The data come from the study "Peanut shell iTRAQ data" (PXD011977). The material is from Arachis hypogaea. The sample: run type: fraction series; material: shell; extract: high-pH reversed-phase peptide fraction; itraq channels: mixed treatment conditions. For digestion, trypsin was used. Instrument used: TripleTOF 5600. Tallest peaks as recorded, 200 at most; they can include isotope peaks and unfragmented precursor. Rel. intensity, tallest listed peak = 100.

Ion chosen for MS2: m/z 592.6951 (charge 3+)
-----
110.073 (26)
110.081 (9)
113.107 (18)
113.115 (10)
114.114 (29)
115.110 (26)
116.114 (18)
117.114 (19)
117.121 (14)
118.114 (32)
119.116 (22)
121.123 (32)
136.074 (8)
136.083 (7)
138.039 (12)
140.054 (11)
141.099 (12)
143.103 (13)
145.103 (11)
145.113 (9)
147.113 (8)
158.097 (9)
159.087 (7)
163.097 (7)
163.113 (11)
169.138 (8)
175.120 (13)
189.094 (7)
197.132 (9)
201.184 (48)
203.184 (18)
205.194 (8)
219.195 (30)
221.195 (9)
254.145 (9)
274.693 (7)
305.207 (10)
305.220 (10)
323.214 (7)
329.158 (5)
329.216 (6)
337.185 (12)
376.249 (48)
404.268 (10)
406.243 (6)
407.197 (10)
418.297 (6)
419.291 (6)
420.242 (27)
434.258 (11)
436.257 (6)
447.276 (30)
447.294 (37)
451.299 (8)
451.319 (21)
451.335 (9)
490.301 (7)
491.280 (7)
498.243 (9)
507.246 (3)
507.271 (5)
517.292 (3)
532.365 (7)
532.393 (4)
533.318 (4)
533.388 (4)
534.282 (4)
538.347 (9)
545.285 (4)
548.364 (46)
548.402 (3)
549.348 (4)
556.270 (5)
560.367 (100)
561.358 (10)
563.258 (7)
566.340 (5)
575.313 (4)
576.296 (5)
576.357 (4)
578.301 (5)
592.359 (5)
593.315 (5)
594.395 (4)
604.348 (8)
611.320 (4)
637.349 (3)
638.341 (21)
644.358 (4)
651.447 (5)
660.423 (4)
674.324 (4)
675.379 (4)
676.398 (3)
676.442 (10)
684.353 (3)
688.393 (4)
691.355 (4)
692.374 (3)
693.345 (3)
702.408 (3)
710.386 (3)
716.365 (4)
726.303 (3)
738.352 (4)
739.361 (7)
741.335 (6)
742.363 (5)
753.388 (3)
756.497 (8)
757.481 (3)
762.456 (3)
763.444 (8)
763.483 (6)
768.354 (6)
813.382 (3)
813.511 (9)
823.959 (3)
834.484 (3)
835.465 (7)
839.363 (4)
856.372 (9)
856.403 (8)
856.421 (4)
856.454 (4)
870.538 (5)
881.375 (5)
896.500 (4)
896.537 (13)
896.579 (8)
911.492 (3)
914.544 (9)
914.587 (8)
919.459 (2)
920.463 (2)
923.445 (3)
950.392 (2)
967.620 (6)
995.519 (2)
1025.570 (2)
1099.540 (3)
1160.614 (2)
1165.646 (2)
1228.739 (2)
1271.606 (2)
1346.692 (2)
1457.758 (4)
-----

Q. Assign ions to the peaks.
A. y1 +K(itraq8) (451.319), y2 +P (548.364), y2^2+ (274.693), y4 +GA (676.442), y10^3+ (406.243), b1 +(itraq8)-A (376.249), b2 +A (447.294), b3 +L (560.367), b5 +PV (756.497), b6 +G (813.511), b7 +T (914.544), b11 (1228.739), b7-H2O (896.537), a2 (419.291), a3 (532.365), reporter ion (113.107), reporter ion (113.115), reporter ion (114.114), reporter ion (115.110), reporter ion (116.114), reporter ion (117.114), reporter ion (117.121), reporter ion (118.114), reporter ion (119.116)

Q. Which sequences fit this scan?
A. (itraq8)-AALPVGTVSGAPK(itraq8)
How sure: 0.99